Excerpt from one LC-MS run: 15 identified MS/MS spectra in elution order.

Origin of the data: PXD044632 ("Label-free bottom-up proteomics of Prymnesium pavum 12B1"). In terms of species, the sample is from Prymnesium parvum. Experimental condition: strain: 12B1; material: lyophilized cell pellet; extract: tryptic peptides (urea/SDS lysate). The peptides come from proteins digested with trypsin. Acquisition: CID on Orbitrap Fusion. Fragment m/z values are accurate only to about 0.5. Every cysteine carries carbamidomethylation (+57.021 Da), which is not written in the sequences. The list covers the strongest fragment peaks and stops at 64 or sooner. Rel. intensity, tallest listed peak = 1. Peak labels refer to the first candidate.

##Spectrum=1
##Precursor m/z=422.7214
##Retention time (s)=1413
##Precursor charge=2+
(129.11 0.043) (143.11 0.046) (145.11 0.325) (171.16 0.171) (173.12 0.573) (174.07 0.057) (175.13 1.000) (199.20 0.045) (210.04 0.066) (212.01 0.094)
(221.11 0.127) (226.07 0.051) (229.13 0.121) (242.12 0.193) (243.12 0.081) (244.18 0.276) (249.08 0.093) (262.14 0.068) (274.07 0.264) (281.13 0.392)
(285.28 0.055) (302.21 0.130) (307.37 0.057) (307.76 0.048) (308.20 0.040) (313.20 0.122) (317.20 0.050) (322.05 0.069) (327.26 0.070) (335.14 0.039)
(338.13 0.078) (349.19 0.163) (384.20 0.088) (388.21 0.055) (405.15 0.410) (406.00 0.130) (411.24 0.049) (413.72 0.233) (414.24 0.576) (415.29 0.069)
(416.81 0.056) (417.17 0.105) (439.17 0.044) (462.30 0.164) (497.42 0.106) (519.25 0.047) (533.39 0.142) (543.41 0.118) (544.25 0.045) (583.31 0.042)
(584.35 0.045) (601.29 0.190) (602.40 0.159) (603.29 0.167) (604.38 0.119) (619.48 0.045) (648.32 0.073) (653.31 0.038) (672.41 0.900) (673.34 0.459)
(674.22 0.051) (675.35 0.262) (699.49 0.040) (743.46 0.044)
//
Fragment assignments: y2 +PK 244.18 | y4 +GL 414.24 | y5 +E 543.41 | y6 +E 672.41 | y7 +A 743.46 | b2 +TA 173.12 | b3 +E 302.21 | b6 +EGL 601.29 | y1-H2O 129.11 | b6-H2O 583.31 | a2 145.11 | a3 274.07 | p-H2O^2 413.72 | y4 M+1 415.29 | y5 M+1 544.25 | y6 M+1 673.34
Best hit: TAEEGLPK (confident)
Mods: none; Chemical formula: C36H61N9O14; Matched intensity: 43%; Measured neutral mass: 843.428 Da; Order not fixed by the main ion series: G5-L6, P7-K8

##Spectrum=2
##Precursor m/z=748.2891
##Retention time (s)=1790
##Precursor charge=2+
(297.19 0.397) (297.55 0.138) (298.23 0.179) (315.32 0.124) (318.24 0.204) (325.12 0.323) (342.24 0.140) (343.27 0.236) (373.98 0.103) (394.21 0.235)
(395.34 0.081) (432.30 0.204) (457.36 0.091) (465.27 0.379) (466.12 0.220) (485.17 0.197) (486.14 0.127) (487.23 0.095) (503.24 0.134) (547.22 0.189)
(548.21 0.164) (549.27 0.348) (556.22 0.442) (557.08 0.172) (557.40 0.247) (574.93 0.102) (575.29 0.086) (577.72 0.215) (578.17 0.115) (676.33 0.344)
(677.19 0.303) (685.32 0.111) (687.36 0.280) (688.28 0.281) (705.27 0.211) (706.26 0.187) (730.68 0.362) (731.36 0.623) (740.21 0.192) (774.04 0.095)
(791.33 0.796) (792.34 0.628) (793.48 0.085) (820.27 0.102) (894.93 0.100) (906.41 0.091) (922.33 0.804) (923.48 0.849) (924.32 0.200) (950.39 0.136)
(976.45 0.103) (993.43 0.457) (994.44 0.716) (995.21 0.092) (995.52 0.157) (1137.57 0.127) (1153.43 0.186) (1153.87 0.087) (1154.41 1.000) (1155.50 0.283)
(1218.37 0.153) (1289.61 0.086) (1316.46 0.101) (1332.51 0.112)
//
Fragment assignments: y3 +GNK 318.24 | y4 +N 432.30 | y5 +D 547.22 | y6 +E 676.33 | y7 +D 791.33 | y8 +M 922.33 | y9 +A 993.43 | y10 +C 1153.43 | b4 343.27 | b5 +C 503.24 | b7 +AM 705.27 | b8 +D 820.27 | b4-H2O 325.12 | b5-H2O 485.17 | b6-H2O 556.22 | b7-H2O 687.36 | b12-NH3 1218.37 | b13-NH3 1332.51 | b6-H2O M+1 557.08
Best hit: EGGVCAMDEDNGNK (confident)
Mods: only the fixed ones; Chemical formula: C56H90N18O26S2; Matched intensity: 34%; Measured neutral mass: 1494.564 Da; Order not fixed by the main ion series: E1-V4, G12-K14

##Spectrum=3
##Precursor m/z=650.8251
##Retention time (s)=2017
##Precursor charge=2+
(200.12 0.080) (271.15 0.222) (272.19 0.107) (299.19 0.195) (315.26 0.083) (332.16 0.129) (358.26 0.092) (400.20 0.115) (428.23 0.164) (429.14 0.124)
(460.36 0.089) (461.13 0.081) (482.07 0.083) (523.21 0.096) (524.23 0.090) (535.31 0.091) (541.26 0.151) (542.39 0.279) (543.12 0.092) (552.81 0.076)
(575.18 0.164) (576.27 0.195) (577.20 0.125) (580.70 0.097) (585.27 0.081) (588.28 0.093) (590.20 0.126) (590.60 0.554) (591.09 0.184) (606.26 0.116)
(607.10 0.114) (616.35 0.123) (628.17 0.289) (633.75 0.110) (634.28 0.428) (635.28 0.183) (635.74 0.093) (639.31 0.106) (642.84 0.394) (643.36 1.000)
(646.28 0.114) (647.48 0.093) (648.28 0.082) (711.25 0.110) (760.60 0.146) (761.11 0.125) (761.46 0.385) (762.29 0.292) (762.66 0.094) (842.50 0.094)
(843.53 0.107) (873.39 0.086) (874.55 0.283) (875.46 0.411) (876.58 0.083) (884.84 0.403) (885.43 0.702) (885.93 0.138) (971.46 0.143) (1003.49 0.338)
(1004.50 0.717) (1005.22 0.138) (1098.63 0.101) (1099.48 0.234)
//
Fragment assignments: y3 +QGK 332.16 | y4 +Q 460.36 | y5 +D 575.18 | y6 +A 646.28 | y8 +LN 873.39 | b3 +AAG 200.12 | b4 +V 299.19 | b5 +E 428.23 | b6 +L 541.26 | b6-H2O 523.21 | a4 271.15 | a5 400.20
Best hit: AAGVELNADQQGK (confident)
Mods: none; Chemical formula: C53H89N17O21; Matched intensity: 13%; Measured neutral mass: 1299.636 Da; Order not fixed by the main ion series: A1-G3, Q11-K13

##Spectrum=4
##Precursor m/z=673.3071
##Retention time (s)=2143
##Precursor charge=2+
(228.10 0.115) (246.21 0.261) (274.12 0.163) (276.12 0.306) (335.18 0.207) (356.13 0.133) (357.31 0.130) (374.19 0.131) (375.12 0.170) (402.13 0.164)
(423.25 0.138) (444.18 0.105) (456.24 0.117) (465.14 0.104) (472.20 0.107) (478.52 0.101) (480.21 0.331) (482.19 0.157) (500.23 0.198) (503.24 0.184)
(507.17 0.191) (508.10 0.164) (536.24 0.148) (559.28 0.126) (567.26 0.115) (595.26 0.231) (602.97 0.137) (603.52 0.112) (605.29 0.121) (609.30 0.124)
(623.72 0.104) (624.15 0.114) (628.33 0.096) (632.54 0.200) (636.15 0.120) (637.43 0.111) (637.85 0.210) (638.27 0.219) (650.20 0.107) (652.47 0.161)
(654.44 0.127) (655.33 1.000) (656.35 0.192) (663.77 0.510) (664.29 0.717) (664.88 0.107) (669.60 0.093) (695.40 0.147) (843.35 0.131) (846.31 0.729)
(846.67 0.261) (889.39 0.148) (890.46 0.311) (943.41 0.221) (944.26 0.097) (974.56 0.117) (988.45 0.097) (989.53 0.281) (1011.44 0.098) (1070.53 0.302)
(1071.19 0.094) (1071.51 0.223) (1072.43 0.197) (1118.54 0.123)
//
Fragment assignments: y2 +CR 335.18 | y4 +GD 507.17 | y5 +E 636.15 | y6^2 +L 375.12 | y7 +P 846.31 | y8 +Q 974.56 | y10 +GS 1118.54 | y11^2 +A 595.26 | b3 +GVA 228.10 | b6 +GSQ 500.23 | b11 1011.44 | b6-H2O 482.19 | p-H2O^2 664.29
Best hit: GVAGSQPLEGDCR (confident)
Mods: only the fixed ones; Chemical formula: C53H88N18O21S; Matched intensity: 25%; Measured neutral mass: 1344.600 Da; Order not fixed by the main ion series: G1-V2, G4-S5, G10-D11, C12-R13

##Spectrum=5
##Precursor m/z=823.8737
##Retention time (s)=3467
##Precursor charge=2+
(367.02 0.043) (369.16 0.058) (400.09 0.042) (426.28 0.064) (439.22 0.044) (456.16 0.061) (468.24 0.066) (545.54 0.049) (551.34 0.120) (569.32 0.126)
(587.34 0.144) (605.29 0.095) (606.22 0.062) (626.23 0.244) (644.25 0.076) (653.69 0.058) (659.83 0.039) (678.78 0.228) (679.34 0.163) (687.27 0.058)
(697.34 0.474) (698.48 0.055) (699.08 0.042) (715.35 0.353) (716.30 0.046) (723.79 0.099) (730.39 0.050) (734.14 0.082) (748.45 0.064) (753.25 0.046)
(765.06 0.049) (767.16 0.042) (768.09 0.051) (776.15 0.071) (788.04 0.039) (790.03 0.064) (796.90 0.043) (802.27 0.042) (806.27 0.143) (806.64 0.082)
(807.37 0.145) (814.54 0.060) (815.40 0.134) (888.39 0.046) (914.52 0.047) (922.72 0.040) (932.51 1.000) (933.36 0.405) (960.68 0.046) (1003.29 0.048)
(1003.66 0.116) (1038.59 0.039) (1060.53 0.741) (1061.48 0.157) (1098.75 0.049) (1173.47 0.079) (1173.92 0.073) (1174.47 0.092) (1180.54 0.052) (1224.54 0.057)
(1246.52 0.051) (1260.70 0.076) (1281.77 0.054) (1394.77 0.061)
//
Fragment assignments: y5 605.29 | y6 +E 734.14 | y8 +PT 932.51 | y9 +A 1003.66 | y10 +G 1060.53 | y11 +L 1173.47 | y12 +S 1260.70 | y14^2 +EG 723.79 | b6 587.34 | b7 +G 644.25 | b8 +A 715.35 | y8-H2O 914.52 | b4-H2O 369.16 | b5-H2O 456.16 | b6-H2O 569.32 | b7-H2O 626.23 | b8-H2O 697.34 | b8-H2O M+1 698.48 | y8 M+1 933.36 | y10 M+1 1061.48
Best hit: EAEGSLGAPTEDDSLR (confident)
Mods: none; Chemical formula: C66H107N19O30; Matched intensity: 60%; Measured neutral mass: 1645.733 Da; Order not fixed by the main ion series: E1-A2, E3-G4, P9-T10, D12-R16

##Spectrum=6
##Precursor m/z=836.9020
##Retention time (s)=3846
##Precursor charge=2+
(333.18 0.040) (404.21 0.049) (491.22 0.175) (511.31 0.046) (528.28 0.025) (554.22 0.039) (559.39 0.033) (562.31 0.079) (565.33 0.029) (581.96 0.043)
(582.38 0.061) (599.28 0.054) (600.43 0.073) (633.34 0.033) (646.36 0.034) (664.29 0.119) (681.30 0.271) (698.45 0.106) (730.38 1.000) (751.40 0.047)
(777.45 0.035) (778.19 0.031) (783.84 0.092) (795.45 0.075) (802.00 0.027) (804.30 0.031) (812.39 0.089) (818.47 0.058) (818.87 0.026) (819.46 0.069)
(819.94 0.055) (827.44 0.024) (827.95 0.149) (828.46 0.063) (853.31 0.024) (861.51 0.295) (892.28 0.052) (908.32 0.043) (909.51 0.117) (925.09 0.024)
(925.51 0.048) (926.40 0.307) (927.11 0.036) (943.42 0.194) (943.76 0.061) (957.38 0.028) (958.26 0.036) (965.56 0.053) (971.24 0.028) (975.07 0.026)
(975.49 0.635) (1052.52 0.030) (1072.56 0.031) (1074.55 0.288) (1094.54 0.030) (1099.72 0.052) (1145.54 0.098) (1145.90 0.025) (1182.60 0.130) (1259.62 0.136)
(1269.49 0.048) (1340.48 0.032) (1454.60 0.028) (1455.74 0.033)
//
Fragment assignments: y3 +GTR 333.18 | y4 +A 404.21 | y5 +S 491.22 | y6 +A 562.31 | y7 +A 633.34 | y8 +P 730.38 | y9 +M 861.51 | y10 +N 975.49 | y11 +V 1074.55 | y12 +A 1145.54 | y13 +N 1259.62 | y15^2 +LE 751.40 | b5 528.28 | b6 +A 599.28 | b7 +V 698.45 | b8 +N 812.39 | b9 +M 943.42 | b12 +PAA 1182.60 | b13 +S 1269.49 | y10-H2O 957.38 | b5-NH3 511.31 | b6-NH3 582.38 | b7-NH3 681.30 | b8-NH3 795.45 | b9-H2O 925.51 | b9-NH3 926.40 | b11-NH3 1094.54 | p-H2O^2 827.95
Best hit: GNLENAVNMPAASAGTR (confident)
Mods: none; Chemical formula: C67H113N23O25S; Matched intensity: 74%; Measured neutral mass: 1671.789 Da; Order not fixed by the main ion series: G1-N2, L3-E4, G15-R17

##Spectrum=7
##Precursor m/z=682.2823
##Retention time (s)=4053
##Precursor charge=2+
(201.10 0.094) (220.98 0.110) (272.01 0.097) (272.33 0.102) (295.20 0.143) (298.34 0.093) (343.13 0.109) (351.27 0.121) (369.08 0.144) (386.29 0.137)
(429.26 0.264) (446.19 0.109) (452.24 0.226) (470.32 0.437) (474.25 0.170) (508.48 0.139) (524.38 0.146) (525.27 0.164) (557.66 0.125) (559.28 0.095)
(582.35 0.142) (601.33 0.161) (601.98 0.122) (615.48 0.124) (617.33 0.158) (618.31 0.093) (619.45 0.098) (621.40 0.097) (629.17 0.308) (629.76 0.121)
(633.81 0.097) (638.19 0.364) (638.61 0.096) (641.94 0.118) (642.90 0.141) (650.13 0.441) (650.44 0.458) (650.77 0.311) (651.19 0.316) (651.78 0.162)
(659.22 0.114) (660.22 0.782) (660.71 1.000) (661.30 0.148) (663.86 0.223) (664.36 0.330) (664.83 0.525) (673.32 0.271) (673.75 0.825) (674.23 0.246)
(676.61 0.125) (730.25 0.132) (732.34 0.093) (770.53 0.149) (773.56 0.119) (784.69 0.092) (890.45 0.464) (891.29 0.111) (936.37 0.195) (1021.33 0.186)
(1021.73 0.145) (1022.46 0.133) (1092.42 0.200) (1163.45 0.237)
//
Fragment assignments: y3 +GFK 351.27 | y4 +T 452.24 | y6 +DY 730.25 | y7 +C 890.45 | y8 +M 1021.33 | y9 +A 1092.42 | y10 +A 1163.45 | y10^2 582.35 | b2 +AE 201.10 | b3 +A 272.01 | b4 +A 343.13 | b5 +M 474.25 | a5 446.19 | p-H2O^2 673.75 | y7 M+1 891.29
Best hit: AEAAMCDYTGFK (confident)
Mods: only the fixed ones; Chemical formula: C58H86N14O20S2; Matched intensity: 23%; Measured neutral mass: 1362.550 Da; Order not fixed by the main ion series: A1-E2, D7-Y8, G10-K12

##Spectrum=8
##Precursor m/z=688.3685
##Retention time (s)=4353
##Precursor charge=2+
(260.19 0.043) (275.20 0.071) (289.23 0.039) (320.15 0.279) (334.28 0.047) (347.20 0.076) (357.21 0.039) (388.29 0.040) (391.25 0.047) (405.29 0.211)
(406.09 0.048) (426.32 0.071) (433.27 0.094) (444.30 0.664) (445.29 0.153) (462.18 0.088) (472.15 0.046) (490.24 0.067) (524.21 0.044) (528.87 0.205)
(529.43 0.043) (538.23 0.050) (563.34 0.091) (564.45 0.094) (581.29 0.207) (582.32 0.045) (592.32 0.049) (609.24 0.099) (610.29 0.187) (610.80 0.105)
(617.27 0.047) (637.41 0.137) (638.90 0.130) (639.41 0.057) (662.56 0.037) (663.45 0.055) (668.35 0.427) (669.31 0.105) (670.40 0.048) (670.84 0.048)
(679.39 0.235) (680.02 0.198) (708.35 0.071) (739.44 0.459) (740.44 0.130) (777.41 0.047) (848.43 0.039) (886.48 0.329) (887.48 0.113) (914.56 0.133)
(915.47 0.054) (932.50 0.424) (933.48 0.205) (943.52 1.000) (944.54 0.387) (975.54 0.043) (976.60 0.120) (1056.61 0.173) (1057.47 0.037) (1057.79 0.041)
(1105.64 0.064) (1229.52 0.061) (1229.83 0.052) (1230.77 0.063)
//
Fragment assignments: y2 +LK 260.19 | y3 +S 347.20 | y4 +P 444.30 | y5 +H 581.29 | y6 +S 668.35 | y7 +A 739.44 | y8 +F 886.48 | y9 +G 943.52 | y10 +L 1056.61 | y10^2 528.87 | y11^2 +Y 610.29 | y12^2 +G 638.90 | b3 +VGY 320.15 | b4 +L 433.27 | b5 +G 490.24 | b6 +F 637.41 | b7 +A 708.35 | b9 +SH 932.50 | b12 +PSL 1229.52 | y4-H2O 426.32 | y5-H2O 563.34 | b8-H2O 777.41 | b9-H2O 914.56 | a4 405.29 | p-H2O^2 679.39 | y4 M+1 445.29 | y5 M+1 582.32 | y6 M+1 669.31 | y7 M+1 740.44 | y8 M+1 887.48 | b9 M+1 933.48 | y9 M+1 944.54 | y10 M+1 1057.47
Best hit: VGYLGFASHPSLK (confident)
Mods: none; Chemical formula: C65H98N16O17; Matched intensity: 79%; Measured neutral mass: 1374.722 Da; Order not fixed by the main ion series: none

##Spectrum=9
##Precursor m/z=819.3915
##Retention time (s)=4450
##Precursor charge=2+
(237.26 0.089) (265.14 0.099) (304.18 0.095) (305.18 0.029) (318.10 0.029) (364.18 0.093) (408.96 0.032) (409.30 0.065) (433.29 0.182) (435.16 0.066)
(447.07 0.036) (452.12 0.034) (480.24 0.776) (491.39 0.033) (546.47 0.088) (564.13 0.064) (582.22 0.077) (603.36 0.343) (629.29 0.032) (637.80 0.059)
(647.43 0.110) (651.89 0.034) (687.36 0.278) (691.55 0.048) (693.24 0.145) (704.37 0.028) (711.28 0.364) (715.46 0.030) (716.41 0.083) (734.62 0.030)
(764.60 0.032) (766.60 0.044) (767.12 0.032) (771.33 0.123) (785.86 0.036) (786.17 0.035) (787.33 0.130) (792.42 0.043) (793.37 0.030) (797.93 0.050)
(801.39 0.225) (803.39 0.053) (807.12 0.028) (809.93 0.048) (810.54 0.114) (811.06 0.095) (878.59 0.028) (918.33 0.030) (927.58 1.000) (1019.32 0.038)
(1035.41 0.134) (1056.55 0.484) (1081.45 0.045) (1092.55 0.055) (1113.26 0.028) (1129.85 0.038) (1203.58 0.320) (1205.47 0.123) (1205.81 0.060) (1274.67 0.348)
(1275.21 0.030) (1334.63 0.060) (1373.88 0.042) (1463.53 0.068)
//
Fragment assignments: y2 +ER 304.18 | y3 +E 433.29 | y4 +L 546.47 | y5 +G 603.36 | y6 +L 716.41 | y8 +PN 927.58 | y9 +E 1056.55 | y10 +M(ox) 1203.58 | y11 +A 1274.67 | y11^2 637.80 | y12^2 +V 687.36 | b2 +TY 265.14 | b3 +V 364.18 | b4 +A 435.16 | b5 +M(ox) 582.22 | b6 +E 711.28 | b9 +PNL 1035.41 | b10 +G 1092.55 | b11 +L 1205.47 | b12 +E 1334.63 | b5-H2O 564.13 | b6-H2O 693.24 | a2 237.26 | p-H2O^2 810.54
Best hit: TYVAM(ox)EPNLGLEER (confident)
Mods: oxidation on M5; Chemical formula: C70H112N18O25S; Matched intensity: 63%; Measured neutral mass: 1636.768 Da; Order not fixed by the main ion series: T1-Y2, P7-N8, E13-R14

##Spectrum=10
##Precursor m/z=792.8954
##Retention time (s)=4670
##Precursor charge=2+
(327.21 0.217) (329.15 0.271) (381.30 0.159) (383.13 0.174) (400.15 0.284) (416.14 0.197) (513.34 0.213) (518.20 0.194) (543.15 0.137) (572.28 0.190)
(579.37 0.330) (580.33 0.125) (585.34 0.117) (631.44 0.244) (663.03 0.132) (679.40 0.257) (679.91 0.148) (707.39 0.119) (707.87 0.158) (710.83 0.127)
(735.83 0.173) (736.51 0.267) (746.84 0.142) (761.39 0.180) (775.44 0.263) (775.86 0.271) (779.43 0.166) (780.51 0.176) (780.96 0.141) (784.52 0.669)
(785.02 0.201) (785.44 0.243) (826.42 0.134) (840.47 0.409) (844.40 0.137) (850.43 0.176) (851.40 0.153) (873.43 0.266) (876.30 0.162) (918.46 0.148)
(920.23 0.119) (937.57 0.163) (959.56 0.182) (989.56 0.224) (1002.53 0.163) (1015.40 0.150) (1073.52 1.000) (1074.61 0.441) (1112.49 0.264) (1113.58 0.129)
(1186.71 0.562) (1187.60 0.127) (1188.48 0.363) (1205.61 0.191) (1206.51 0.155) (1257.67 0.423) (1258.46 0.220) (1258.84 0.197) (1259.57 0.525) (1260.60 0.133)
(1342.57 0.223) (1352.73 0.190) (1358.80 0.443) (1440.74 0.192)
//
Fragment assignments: y4 416.14 | y5 +Y 579.37 | y7 +TV 779.43 | y8 +A 850.43 | y9 +S 937.57 | y13^2 679.40 | b3 +NIV 327.21 | y7-H2O 761.39 | b6-NH3 631.44 | b10-NH3 989.56 | y5 M+1 580.33
Best hit: NIVFSSSATVYGDPK (confident)
Mods: none; Chemical formula: C71H109N17O24; Matched intensity: 15%; Measured neutral mass: 1583.776 Da; Order not fixed by the main ion series: N1-I2, F4-S6, T9-V10, G12-K15

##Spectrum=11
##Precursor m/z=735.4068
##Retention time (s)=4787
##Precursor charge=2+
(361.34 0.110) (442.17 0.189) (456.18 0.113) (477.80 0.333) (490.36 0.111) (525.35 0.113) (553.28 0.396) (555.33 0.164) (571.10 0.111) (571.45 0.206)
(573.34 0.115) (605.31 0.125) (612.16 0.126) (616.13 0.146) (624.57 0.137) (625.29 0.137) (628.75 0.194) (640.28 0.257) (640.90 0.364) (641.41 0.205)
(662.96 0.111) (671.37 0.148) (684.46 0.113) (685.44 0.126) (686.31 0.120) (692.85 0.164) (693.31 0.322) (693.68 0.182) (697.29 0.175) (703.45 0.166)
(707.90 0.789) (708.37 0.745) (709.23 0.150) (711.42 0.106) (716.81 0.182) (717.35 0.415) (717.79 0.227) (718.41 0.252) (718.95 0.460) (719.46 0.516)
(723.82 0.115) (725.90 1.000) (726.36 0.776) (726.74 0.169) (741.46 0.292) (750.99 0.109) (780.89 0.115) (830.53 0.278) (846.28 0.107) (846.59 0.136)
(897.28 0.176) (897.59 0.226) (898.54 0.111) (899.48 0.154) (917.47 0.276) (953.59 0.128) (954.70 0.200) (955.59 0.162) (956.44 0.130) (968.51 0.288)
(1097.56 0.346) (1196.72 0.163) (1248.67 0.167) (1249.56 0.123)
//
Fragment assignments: y4 442.17 | y5 +E 571.45 | y7 +QM(ox) 846.59 | y8 +A 917.47 | b5 553.28 | b6 +A 624.57 | b8 +QM(ox) 899.48 | a5 525.35 | p-H2O^2 726.36
Best hit: VLVQLAQM(ox)EGPLR (fairly confident)
Mods: oxidation on M8; Chemical formula: C64H112N18O19S; Matched intensity: 16%; Measured neutral mass: 1468.799 Da; Order not fixed by the main ion series: V1-L5, Q7-M8, G10-R13

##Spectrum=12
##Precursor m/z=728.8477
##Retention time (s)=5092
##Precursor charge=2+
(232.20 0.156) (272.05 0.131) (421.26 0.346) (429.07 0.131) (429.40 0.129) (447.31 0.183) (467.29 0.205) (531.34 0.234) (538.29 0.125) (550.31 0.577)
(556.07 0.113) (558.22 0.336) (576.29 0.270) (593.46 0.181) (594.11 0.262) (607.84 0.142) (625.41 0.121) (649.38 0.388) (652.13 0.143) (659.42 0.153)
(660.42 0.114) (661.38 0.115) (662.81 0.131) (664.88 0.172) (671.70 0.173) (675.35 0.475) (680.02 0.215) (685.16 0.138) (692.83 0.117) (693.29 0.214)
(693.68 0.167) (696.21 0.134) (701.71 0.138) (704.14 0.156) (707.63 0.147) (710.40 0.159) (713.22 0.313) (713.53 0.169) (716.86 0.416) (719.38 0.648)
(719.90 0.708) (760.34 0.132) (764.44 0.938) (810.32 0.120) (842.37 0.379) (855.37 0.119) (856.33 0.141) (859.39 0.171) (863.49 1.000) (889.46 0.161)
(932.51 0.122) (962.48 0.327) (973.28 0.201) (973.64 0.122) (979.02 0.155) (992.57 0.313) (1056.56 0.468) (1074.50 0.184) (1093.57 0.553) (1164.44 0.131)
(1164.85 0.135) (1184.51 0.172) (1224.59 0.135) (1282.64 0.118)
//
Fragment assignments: y3 +FVR 421.26 | y4 +E 550.31 | y5 +V 649.38 | y6 +D 764.44 | y7 +V 863.49 | y8 +E 992.57 | y9 +T 1093.57 | b5 594.11 | b6 +V 693.29 | b11 1282.64 | b5-H2O 576.29 | b6-H2O 675.35 | b8-H2O 889.46 | p-H2O^2 719.90
Best hit: EYATEVDVEFVR (confident)
Mods: none; Chemical formula: C65H97N15O23; Matched intensity: 40%; Measured neutral mass: 1455.681 Da; Order not fixed by the main ion series: E1-A3, F10-V11

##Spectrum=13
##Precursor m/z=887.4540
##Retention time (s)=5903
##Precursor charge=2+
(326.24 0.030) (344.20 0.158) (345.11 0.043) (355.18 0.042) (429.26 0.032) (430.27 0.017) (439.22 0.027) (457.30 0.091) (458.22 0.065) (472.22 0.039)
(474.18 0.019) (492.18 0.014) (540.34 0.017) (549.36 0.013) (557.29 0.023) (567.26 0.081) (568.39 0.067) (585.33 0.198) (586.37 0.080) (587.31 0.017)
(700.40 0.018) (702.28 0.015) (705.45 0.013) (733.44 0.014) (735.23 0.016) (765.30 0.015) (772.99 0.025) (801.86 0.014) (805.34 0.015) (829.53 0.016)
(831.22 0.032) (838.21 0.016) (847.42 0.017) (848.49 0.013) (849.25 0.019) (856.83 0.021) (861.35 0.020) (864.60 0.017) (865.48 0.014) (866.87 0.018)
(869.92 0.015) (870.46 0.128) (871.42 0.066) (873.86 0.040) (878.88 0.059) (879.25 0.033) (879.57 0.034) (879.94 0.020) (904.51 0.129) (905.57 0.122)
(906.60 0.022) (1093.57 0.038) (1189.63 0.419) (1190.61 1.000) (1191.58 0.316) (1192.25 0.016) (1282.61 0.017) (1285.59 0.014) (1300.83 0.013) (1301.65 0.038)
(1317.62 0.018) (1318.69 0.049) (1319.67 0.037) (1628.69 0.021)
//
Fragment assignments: y8 904.51 | y11 +PGM 1189.63 | b3 +TEL 344.20 | b4 +L 457.30 | b5 +Q 585.33 | b8 +PGM 870.46 | b12 1282.61 | b3-H2O 326.24 | b4-H2O 439.22 | b5-H2O 567.26 | a4 429.26 | a5 557.29 | b5 M+1 586.37 | b8 M+1 871.42
Best hit: TELLQPGMPDEAFVVK (fairly confident)
Mods: none; Chemical formula: C80H128N18O25S; Matched intensity: 36%; Measured neutral mass: 1772.893 Da; Order not fixed by the main ion series: T1-L3, P6-M8, P9-A12, F13-K16

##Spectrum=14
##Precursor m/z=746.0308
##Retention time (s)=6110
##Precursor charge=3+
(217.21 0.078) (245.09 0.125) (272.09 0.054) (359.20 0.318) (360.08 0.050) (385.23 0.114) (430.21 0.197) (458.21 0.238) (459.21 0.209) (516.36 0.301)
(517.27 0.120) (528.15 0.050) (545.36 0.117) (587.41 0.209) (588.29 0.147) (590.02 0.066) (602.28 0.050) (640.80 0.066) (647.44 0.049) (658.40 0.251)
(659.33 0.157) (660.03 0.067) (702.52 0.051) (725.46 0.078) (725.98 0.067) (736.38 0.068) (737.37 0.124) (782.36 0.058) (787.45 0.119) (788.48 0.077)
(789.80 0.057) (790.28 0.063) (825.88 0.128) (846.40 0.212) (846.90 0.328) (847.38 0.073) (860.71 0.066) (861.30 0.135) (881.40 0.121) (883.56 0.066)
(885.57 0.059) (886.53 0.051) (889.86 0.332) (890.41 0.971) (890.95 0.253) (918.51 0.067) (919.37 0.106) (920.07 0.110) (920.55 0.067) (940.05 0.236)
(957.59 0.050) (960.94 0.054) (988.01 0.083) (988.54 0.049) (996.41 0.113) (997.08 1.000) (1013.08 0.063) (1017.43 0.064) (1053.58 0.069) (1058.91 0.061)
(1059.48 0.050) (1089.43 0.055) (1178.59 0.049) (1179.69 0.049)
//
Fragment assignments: y6 516.36 | y7 +A 587.41 | y8 +A 658.40 | y9 +E 787.45 | y10 +M 918.51 | y12 +PY 1178.59 | y12^2 590.02 | y15^2 +FHT 782.36 | y17^2 +GA 846.90 | y18^2 +S 890.41 | y20^2 +NV 996.41 | b2 +ML 245.09 | b3 +N 359.20 | b4 +V 458.21 | b5 +S 545.36 | b6 +G 602.28 | b9 +AFH 957.59 | b12^2 +TPY 660.03 | b13^2 +M 725.46 | b14^2 +E 789.80 | b16^2 +AA 861.30 | a2 217.21 | a4 430.21 | b3 M+1 360.08 | y6 M+1 517.27 | y9 M+1 788.48
Best hit: MLNVSGAFHTPYMEAAGAALGK (confident)
Mods: none; Chemical formula: C99H154N26O29S2; Matched intensity: 48%; Measured neutral mass: 2235.071 Da; Order not fixed by the main ion series: M1-L2, F8-H9, P11-Y12, G17-K22

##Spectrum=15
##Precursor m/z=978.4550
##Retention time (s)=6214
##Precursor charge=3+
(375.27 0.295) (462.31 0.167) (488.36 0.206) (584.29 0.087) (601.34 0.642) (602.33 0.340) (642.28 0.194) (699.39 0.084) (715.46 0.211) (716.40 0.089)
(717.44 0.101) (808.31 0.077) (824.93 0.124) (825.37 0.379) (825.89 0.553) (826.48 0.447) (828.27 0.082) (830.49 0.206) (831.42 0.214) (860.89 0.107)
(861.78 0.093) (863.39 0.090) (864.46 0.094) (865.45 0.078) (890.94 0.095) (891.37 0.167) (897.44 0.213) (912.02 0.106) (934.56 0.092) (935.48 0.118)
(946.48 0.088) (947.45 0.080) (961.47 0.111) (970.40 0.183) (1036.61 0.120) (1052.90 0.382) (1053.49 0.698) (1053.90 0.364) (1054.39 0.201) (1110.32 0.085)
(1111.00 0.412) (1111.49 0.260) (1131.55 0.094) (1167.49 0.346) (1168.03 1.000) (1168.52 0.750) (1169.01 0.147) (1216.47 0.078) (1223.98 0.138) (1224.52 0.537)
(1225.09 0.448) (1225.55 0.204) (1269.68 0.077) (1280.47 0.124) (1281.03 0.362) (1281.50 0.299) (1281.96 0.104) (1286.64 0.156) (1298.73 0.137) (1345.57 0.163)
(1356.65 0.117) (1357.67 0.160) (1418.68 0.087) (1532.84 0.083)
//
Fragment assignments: y7 826.48 | y10 +KFD 1216.47 | y14^2 825.37 | y15^2 +A 860.89 | y17^2 +AT 946.48 | y19^2 +PD 1052.90 | y20^2 +D 1110.32 | y23^2 +LLN 1280.47 | b3 +VFQ 375.27 | b4 +L 488.36 | b5 +L 601.34 | b6 +N 715.46 | b7 +D 830.49 | y7-H2O 808.31 | b5-NH3 584.29 | b22-H2O^2 1224.52 | y21^2 or b21-H2O^2 1167.49 | b5 M+1 602.33 | b6 M+1 716.40
Best hit: VFQLLNDPDATAPGDYKFDPM(ox)NFSSK (fairly confident)
Mods: oxidation on M21; Chemical formula: C132H193N31O43S; Matched intensity: 33%; Measured neutral mass: 2932.343 Da; Order not fixed by the main ion series: V1-Q3, P8-D9, A10-T11, P13-Y16, K17-D19, P20-K26